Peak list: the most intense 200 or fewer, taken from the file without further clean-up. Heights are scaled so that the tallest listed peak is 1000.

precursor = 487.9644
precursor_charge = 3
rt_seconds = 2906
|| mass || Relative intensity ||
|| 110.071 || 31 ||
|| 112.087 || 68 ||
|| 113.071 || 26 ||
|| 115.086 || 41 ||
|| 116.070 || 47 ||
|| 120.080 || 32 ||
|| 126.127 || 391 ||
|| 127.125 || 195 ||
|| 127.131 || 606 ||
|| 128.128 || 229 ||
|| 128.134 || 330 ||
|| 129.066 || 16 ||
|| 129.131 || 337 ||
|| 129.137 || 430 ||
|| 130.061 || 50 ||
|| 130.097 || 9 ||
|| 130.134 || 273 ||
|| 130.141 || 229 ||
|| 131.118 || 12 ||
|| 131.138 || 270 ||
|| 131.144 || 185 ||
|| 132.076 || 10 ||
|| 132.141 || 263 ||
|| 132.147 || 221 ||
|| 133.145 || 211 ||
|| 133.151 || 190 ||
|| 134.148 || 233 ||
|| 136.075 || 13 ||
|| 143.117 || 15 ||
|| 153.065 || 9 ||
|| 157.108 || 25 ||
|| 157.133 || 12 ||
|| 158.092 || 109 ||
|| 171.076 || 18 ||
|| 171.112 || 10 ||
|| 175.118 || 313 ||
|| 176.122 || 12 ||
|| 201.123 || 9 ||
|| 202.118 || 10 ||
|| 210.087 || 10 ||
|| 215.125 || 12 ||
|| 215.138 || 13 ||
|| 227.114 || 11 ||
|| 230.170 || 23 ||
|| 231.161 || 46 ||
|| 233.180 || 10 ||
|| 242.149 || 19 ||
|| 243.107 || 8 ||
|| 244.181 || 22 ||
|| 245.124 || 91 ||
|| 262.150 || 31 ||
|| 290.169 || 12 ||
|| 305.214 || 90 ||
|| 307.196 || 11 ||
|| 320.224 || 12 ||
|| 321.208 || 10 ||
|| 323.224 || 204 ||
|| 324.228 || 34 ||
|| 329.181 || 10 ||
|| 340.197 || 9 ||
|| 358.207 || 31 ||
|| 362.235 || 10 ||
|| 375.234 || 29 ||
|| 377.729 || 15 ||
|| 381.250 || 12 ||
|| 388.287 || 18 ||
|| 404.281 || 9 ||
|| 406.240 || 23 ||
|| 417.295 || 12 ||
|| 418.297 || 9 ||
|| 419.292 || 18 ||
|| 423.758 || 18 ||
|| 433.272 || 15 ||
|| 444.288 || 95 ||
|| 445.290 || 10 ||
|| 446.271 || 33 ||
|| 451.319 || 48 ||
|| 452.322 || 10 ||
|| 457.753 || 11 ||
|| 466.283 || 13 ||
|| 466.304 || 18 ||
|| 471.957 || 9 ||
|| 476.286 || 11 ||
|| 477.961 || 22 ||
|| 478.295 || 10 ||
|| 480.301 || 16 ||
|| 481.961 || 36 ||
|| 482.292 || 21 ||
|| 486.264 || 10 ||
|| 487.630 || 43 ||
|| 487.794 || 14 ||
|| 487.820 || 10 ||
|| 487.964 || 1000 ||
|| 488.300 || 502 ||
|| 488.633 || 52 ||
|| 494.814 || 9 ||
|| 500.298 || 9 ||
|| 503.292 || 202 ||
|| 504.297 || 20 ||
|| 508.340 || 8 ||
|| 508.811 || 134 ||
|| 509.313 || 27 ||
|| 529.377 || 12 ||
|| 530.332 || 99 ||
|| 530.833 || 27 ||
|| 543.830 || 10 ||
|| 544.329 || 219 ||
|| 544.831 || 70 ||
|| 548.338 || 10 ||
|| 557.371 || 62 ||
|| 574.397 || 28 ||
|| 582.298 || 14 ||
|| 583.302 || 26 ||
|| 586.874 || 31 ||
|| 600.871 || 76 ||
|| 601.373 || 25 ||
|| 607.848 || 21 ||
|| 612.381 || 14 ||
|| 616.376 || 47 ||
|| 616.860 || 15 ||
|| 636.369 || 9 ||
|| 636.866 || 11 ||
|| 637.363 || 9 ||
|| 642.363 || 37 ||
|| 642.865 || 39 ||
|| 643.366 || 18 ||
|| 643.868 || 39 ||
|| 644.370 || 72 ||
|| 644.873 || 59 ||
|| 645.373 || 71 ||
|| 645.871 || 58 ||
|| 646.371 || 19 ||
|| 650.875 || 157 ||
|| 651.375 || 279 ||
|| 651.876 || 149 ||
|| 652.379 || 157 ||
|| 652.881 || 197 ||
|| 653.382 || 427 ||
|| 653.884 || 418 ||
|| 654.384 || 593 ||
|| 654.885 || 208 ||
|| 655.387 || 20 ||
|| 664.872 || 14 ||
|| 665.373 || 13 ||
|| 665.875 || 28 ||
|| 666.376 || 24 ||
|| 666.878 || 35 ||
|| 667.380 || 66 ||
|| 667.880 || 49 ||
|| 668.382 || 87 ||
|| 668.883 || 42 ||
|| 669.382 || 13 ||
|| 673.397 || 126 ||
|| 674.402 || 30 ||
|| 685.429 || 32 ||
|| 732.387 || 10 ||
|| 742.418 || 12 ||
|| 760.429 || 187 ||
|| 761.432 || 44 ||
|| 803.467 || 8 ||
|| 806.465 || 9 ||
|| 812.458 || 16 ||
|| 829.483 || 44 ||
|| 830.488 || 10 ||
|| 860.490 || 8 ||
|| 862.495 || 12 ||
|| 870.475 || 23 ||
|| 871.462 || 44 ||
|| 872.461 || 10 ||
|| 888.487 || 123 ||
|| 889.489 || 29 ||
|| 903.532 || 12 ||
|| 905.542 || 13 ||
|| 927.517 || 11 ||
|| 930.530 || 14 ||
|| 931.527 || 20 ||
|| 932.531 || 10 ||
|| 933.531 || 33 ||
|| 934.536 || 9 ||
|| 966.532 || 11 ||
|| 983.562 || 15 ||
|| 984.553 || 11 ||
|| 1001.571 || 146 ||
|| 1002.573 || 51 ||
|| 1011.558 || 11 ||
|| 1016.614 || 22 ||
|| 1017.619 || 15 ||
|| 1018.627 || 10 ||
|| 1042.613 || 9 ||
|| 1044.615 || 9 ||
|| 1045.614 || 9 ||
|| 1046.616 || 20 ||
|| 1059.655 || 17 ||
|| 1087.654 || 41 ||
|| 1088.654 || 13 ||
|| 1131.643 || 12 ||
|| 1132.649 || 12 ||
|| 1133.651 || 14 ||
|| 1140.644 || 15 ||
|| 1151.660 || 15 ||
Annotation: 175.118 -> y1 +R, 262.150 -> y2 +S, 375.234 -> y3 +L, 446.271 -> y4 +A, 503.292 -> y5 +G, 616.376 -> y6 +L, 673.397 -> y7 +G, 760.429 -> y8 +S, 888.487 -> y9 +Q, 1001.571 -> y10 +I, 231.161 -> b1++ +[TMTpro]-R, 574.397 -> b2 +I, 423.758 -> b5++ +QSG, 480.301 -> b6++ +L, 1016.614 -> b7 +G, 508.811 -> b7++, 1087.654 -> b8 +A, 544.329 -> b8++, 600.871 -> b9++ +L, 157.108 -> y1-H2O, 158.092 -> y1-NH3, 245.124 -> y2-NH3, 358.207 -> y3-NH3, 215.125 -> y4-NH3++, 486.264 -> y5-NH3, 742.418 -> y8-H2O, 870.475 -> y9-H2O, 871.462 -> y9-NH3, 983.562 -> y10-H2O, 984.553 -> y10-NH3, 557.371 -> b2-NH3, 685.429 -> b3-NH3, 829.483 -> b5-NH3, 500.298 -> b7-NH3++, 1059.655 -> a8, 481.961 -> parent-H2O+++, 487.964 -> parent+++, 242.149 -> int LGA, 329.181 -> int IQS, 112.087 -> immonium R-NH3, 305.214 -> whole tag, 126.127 -> reporter, 127.125 -> reporter, 127.131 -> reporter, 128.128 -> reporter, 128.134 -> reporter, 129.131 -> reporter, 129.137 -> reporter, 130.134 -> reporter, 130.141 -> reporter, 131.138 -> reporter, 131.144 -> reporter, 132.141 -> reporter, 132.147 -> reporter, 133.145 -> reporter, 133.151 -> reporter, 134.148 -> reporter, 176.122 -> y1 isotope, 482.292 -> parent-H2O+++ isotope, 488.300 -> parent+++ isotope, 488.633 -> parent+++ 2nd isotope, 504.297 -> y5 isotope, 509.313 -> b7++ isotope, 544.831 -> b8++ isotope, 601.373 -> b9++ isotope, 674.402 -> y7 isotope, 761.432 -> y8 isotope, 830.488 -> b5-NH3 isotope, 872.461 -> y9-NH3 isotope, 889.489 -> y9 isotope, 1002.573 -> y10 isotope, 1017.619 -> b7 isotope, 1018.627 -> b7 2nd isotope, 1088.654 -> b8 isotope
Assignment: [TMTpro]-RIQSGLGALSR (very high, 99%)
Precursor error: -2.3 ppm
Backbone bonds with an ion: 10 of 10
From protein: Caveolae-associated protein 3 (CAVIN3, Q969G5)
Taxon: Homo sapiens
Observed mass: 1460.871 Da
Residues the ladder does not order: none

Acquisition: The biological material was derived from Homo sapiens. Protein digestion was performed with trypsin. Acquisition: HCD on Orbitrap Exploris 480.